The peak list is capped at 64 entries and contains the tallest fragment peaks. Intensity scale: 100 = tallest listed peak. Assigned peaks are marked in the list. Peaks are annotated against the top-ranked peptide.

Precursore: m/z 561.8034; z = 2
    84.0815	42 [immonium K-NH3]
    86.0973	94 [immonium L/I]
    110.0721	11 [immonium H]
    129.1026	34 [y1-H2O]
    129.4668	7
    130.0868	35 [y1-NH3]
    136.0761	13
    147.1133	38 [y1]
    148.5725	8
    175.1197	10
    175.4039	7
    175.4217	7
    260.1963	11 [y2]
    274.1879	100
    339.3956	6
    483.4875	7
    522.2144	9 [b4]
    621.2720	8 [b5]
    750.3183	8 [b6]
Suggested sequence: [+27.9949]-MPHQVEILK
Confidence: 75%
Not ruled out: n/a

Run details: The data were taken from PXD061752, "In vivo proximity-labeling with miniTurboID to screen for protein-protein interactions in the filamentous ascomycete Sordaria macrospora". The sample is from Sordaria macrospora. Recorded for this sample: material: mycelium, biotin affinity-enriched proteins; medium: Biomalt maize medium. The proteins underwent trypsin digestion. Instrument | Q Exactive HF. Fragment peaks have been charge-reduced to 1+ wherever their charge could be determined.